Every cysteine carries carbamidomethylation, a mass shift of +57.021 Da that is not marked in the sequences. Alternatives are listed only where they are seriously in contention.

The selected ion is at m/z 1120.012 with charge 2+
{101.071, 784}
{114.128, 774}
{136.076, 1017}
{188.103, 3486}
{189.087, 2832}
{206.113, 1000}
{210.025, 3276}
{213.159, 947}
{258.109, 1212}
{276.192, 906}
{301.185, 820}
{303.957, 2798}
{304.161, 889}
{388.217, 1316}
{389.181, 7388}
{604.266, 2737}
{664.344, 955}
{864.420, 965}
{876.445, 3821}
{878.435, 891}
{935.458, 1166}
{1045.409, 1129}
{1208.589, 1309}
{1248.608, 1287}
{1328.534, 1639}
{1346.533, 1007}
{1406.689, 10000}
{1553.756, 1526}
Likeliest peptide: AEQENNFPTSSVAFLGQDER
Confidence in the match: very likely, 90%
Chemical formula: C95H143N27O36; Monoisotopic mass: 2238.0189 Da; Cleavages seen: 7 of 19; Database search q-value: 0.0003; Protein match: E3 ubiquitin-protein ligase UBR5 (Ubr5, Q80TP3); Precursor neutral mass: 2238.009 Da
Peak annotations:
1406.689  y13
604.266  y5
1553.756  y14
1208.589  y11
935.458  y8
864.420  y7
304.161  y2
101.071  Imm-Q

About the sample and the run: Derived from Mus musculus. Recorded for this sample: strain: mHippoE-2; material: hippocampal cell line lysate; extract: RNA pulldown, streptavidin-agarose, biotin elution. Digestion: trypsin. Instrument | Q Exactive HF.